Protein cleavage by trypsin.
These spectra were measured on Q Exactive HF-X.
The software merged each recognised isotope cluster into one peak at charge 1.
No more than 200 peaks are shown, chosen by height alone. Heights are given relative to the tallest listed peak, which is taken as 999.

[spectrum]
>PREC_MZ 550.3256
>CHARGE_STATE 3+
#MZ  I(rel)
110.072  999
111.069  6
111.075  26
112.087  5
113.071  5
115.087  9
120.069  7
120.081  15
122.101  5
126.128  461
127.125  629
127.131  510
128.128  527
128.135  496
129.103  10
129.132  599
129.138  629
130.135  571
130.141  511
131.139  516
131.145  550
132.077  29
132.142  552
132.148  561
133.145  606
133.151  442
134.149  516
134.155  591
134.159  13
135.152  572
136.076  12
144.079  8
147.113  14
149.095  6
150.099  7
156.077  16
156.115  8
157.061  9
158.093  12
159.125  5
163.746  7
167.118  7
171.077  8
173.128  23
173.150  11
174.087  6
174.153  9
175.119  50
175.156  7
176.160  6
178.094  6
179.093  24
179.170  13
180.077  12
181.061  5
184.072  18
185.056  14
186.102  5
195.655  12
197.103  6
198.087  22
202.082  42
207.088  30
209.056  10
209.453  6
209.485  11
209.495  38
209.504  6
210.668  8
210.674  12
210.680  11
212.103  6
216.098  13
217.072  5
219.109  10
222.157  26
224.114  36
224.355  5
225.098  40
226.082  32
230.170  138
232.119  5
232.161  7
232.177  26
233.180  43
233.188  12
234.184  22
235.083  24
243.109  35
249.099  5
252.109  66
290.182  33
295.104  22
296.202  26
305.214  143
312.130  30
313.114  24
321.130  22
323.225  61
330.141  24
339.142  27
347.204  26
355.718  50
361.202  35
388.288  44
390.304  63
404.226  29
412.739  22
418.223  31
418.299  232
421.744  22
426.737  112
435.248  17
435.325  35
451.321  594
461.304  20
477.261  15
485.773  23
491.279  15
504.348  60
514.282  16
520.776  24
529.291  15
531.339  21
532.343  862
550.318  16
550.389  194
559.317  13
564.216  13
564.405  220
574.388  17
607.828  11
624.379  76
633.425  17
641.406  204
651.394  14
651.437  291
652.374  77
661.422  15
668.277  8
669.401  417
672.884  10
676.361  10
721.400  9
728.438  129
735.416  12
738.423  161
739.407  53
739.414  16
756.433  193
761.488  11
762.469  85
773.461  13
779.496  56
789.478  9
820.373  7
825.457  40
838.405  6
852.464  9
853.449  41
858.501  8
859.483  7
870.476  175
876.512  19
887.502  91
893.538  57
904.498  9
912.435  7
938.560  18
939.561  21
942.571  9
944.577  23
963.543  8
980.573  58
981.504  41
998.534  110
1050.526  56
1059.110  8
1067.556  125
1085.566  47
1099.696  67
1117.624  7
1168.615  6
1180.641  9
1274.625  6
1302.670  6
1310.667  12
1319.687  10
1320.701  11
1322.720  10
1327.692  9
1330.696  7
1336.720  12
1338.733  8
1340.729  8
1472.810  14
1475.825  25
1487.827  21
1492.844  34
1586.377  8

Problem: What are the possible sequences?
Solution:
- (tmtpro)-INHSNQSIK(tmtpro) | 99%

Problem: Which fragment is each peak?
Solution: H immonium 110.07 | H immonium isotope 111.08 | reporter ion 126.13 | reporter ion 127.13 | reporter ion 127.13 | reporter ion 128.13 | reporter ion 128.14 | reporter ion 129.13 | reporter ion 129.14 | reporter ion 130.14 | reporter ion 130.14 | reporter ion 131.14 | reporter ion 131.15 | reporter ion 132.14 | reporter ion 132.15 | reporter ion 133.15 | reporter ion 133.15 | reporter ion 134.15 | reporter ion 134.16 | reporter ion 134.16 | reporter ion 135.15 | int. SN-CO 174.09 | int. SN-H2O 184.07 | int. HS-CO 197.10 | int. QS-H2O 198.09 | int. SN 202.08 | int. HS-H2O 207.09 | int. QS 216.10 | int. NH-CO 224.11 | int. HS 225.10 | int. NQ 243.11 | int. NH 252.11 | cleaved tag 305.21 | int. SNQ-H2O 312.13 | int. NHS-H2O 321.13 | int. SNQ 330.14 | int. NHS 339.14 | a1 390.30 | b1 418.30 | b5-H2O++ 426.74 | y1 451.32 | a2 504.35 | b2 532.34 | y7++ 559.32 | y2 564.41 | y8-NH3++ 607.83 | y3-H2O 633.43 | a3 641.41 | b3-H2O 651.39 | y3 651.44 | b3-NH3 652.37 | b3 669.40 | a4 728.44 | b4-H2O 738.42 | b4-NH3 739.41 | b4 756.43 | y4-H2O 761.49 | y4-NH3 762.47 | y4 779.50 | b5-H2O 852.46 | b5-NH3 853.45 | b5 870.48 | y5-NH3 876.51 | y5 893.54 | y6-NH3 963.54 | y6 980.57 | b6-NH3 981.50 | b6 998.53 | b7-H2O 1067.56 | b7 1085.57 | y7 1117.62 | b8-H2O 1180.64

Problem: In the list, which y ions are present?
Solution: y1, y2, y3, y4, y5, y6 and y7.

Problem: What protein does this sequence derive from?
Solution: Armadillo repeat-containing protein 10 (ARMC10, Q8N2F6), residues 147 to 155.